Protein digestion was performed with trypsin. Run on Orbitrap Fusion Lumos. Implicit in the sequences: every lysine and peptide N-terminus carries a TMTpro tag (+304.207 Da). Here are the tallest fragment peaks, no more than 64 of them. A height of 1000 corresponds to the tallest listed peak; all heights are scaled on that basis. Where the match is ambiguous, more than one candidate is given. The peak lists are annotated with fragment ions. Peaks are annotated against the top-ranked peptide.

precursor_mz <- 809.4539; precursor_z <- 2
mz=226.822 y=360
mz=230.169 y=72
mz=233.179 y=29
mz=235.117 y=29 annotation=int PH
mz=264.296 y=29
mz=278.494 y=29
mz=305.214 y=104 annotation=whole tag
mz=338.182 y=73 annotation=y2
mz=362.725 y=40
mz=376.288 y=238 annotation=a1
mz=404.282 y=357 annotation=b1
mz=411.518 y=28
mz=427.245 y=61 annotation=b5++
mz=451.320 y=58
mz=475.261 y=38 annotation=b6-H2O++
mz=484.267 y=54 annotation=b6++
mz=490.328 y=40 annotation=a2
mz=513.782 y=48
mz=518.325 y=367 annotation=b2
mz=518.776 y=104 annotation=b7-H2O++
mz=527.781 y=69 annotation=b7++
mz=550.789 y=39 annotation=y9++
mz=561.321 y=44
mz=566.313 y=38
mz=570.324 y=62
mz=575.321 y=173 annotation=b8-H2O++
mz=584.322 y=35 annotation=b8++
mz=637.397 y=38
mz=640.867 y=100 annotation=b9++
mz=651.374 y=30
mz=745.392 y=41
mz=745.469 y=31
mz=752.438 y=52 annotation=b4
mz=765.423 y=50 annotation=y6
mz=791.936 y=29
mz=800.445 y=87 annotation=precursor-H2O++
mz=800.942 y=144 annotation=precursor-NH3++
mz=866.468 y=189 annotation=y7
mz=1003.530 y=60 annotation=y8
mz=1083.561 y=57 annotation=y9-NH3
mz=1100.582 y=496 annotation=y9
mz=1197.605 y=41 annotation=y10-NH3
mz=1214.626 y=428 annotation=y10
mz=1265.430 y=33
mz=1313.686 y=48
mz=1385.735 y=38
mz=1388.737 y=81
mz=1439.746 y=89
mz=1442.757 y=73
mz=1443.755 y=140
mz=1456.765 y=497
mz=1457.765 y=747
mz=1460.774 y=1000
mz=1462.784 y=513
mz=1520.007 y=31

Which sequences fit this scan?
VNPHTNSLIYR - 99%